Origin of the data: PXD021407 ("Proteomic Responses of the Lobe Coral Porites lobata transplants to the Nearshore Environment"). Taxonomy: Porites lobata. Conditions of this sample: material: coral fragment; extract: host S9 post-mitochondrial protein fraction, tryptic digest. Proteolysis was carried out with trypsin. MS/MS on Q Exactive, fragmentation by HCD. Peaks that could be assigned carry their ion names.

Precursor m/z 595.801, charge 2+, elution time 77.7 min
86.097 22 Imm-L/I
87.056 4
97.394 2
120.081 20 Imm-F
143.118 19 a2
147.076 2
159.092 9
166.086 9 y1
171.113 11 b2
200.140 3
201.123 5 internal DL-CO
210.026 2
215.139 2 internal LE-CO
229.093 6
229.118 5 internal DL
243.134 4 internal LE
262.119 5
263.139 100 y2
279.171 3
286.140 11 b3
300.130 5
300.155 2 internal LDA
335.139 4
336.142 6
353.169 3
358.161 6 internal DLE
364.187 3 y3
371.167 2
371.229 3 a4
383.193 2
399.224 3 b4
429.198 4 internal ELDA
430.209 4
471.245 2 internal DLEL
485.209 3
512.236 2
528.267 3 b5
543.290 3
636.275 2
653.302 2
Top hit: AVDLELDATPF
Conf.: very strong
Mods: none; Elemental formula: C54H83N11O19; Theoretical neutral mass: 1189.5867 Da; Backbone bonds with an ion: 7 of 10; Protein match: Peroxiredoxin-5 (PLOB_00022057, A0ABN8NMZ8); Species: Porites lobata; Cleavage: one end was not made by the enzyme; Residues the ladder does not order: A1-V2, L6-A8